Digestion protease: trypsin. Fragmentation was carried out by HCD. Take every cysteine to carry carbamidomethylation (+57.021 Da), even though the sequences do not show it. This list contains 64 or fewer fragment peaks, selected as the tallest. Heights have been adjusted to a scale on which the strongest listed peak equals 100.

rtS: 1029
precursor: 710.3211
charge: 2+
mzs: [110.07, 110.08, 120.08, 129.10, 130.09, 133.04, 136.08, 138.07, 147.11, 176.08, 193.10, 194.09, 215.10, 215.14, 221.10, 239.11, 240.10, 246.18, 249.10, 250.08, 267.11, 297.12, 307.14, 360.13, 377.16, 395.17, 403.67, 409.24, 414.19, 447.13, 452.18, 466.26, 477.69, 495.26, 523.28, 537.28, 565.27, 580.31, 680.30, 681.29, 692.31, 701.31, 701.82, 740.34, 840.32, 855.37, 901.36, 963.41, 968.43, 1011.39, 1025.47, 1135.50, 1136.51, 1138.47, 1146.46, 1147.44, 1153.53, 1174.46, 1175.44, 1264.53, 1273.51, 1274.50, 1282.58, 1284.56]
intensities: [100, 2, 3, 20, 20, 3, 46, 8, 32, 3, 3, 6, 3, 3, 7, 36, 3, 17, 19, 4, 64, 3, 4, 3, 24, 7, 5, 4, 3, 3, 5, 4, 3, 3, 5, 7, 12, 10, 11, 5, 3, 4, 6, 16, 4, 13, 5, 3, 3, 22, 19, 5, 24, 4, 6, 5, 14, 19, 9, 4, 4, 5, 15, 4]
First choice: HEQGIDCGGGYVK (high)
Molecular formula: C59H90N18O21S; Mass error: +2.0 ppm; Share of listed intensity explained: 85%; Neutral mass: 1418.628 Da
Ions assigned:
* 147.11 = y1
* 246.18 = y2
* 409.24 = y3
* 466.26 = y4
* 523.28 = y5
* 580.31 = y6
* 740.34 = y7
* 855.37 = y8
* 968.43 = y9
* 1025.47 = y10
* 1153.53 = y11
* 1282.58 = y12
* 267.11 = b2
* 395.17 = b3
* 452.18 = b4
* 565.27 = b5
* 680.30 = b6
* 840.32 = b7
* 477.69 = b9^2
* 1011.39 = b10
* 1174.46 = b11
* 1273.51 = b12
* 129.10 = y1-H2O
* 130.09 = y1-NH3
* 1135.50 = y11-H2O
* 1136.51 = y11-NH3
* 249.10 = b2-H2O
* 377.16 = b3-H2O
* 239.11 = a2
* 537.28 = a5
* 1146.46 = a11
* 701.31 = precursor-H2O^2
* 701.82 = precursor-NH3^2
* 110.07 = imm H
* 133.04 = imm C(cam)
* 136.08 = imm Y
* 1274.50 = b12 iso1